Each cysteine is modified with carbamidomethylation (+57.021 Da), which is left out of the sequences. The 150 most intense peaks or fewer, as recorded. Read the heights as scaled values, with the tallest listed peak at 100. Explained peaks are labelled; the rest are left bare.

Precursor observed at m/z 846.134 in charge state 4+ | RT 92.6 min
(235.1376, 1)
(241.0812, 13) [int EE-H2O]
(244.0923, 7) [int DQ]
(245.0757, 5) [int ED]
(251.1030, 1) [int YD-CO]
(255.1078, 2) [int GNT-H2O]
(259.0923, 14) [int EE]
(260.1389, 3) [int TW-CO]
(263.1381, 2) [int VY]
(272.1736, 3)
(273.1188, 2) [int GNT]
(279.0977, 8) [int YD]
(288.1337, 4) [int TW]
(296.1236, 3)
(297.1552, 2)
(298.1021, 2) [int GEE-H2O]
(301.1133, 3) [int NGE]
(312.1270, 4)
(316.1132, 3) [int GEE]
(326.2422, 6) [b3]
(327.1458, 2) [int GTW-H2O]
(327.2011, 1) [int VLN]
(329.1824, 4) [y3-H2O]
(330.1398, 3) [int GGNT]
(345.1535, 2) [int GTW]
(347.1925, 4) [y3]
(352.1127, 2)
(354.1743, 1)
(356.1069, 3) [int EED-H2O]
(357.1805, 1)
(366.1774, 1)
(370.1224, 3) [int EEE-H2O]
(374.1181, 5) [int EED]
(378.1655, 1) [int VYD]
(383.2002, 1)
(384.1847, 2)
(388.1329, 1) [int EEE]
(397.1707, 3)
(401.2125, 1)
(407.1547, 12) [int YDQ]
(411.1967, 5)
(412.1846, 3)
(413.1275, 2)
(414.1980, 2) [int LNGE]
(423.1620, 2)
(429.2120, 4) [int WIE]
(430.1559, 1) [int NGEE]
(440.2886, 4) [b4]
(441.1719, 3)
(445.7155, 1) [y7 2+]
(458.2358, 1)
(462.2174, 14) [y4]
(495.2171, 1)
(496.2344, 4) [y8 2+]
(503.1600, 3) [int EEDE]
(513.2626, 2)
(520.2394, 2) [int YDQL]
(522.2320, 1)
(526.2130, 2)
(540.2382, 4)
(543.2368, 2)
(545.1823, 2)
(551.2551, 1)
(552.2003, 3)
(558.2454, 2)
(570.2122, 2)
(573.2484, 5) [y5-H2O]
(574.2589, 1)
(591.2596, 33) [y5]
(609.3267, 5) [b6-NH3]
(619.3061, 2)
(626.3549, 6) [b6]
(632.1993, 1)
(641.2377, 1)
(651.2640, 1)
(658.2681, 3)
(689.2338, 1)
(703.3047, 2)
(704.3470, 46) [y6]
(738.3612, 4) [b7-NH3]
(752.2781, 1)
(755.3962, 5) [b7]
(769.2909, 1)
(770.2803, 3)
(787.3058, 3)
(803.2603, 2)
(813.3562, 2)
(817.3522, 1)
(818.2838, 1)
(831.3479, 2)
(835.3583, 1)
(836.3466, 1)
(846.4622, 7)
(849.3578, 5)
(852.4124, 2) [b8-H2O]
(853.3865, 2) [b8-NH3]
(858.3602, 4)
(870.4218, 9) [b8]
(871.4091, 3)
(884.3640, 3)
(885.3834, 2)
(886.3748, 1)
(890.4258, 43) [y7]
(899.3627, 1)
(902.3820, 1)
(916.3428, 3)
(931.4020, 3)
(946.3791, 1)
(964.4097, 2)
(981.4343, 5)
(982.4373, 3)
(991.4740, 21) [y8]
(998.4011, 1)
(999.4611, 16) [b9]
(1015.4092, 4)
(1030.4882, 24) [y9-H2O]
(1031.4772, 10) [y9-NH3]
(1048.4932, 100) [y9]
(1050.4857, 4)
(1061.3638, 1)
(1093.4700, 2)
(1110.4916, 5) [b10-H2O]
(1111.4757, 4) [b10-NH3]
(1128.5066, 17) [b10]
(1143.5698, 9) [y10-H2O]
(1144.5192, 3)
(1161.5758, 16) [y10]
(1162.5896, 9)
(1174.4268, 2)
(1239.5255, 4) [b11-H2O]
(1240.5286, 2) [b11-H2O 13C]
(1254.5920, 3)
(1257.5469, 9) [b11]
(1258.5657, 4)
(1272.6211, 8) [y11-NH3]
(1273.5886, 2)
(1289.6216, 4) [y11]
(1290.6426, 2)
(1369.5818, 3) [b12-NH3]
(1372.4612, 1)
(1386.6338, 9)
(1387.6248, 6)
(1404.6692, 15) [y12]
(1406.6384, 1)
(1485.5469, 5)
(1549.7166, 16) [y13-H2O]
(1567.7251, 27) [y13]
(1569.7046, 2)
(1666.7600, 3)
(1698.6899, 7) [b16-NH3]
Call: LVLNGEEDEEEEGGNTVYDQLGTWIEDEAK
Est. probability: 99%
Next best: none in contention
Modifications: none; Molecular formula: C144H217N35O59; Matched intensity: 75%; Bonds covered: 19 of 29; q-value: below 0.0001; Protein match: W2 domain-containing protein (SMACR_06459, A0A8S8ZMJ6); Residues: 247-276; Organism: Sordaria macrospora; Measured neutral mass: 3380.507 Da

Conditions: The sample comes from Sordaria macrospora. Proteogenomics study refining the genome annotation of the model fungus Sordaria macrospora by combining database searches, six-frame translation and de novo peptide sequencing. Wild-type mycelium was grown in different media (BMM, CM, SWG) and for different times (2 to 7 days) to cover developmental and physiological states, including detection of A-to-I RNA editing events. Recorded for this sample: strain: R19027 (wild type); genotype: wild type; genome: PRJNA391581; material: mycelium; time: 7 days; medium: BMM liquid medium; method: trypsin digestion, pH 8. Protein cleavage by trypsin.